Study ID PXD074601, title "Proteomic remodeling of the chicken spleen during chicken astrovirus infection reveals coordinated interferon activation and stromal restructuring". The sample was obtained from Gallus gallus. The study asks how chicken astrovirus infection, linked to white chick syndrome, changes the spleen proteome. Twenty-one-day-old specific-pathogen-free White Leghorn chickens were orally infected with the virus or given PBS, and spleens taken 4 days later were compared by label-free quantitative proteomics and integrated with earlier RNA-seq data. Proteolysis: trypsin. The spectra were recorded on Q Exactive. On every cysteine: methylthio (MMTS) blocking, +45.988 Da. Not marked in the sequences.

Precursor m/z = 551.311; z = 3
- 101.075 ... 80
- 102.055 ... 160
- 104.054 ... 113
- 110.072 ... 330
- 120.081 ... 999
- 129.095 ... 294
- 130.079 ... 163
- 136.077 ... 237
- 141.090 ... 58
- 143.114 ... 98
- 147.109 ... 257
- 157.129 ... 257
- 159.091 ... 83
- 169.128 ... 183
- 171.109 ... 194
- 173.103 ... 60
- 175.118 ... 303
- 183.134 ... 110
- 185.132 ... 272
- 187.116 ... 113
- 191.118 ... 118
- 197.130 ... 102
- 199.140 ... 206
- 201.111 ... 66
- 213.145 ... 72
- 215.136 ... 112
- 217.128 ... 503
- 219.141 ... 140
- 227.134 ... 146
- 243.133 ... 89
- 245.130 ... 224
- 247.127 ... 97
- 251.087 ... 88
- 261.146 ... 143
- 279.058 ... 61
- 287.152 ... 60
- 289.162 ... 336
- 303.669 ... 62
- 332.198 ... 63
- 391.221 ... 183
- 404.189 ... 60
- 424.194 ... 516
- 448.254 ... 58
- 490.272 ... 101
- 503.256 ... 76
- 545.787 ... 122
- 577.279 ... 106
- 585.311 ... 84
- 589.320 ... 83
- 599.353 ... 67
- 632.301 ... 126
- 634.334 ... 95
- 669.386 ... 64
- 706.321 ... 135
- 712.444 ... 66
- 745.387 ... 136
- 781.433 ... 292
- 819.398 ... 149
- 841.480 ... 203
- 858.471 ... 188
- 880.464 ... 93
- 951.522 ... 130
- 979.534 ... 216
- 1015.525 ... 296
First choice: ALFVLEPTPVHSSVR
Assignment confidence: almost certain, 99%
Other contenders: none in contention
Modifications: none; Backbone bonds with an ion: 6 of 14; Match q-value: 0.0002; From protein: SKI2 subunit of superkiller complex (SKIV2L, A0A8V0ZZI7); Taxon: Gallus gallus; Order not fixed by the main ion series: A1-F3, V4-E6, P7-T8, P9-V10, S12-V14
Ion assignments: [(175.118, "y1"), (448.254, "y4"), (585.311, "y5"), (781.433, "y7"), (391.221, "y7^2"), (979.534, "y9"), (490.272, "y9^2"), (332.198, "b3"), (545.787, "y10-18^2"), (102.055, "imm. E"), (110.072, "imm. H"), (120.081, "imm. F")]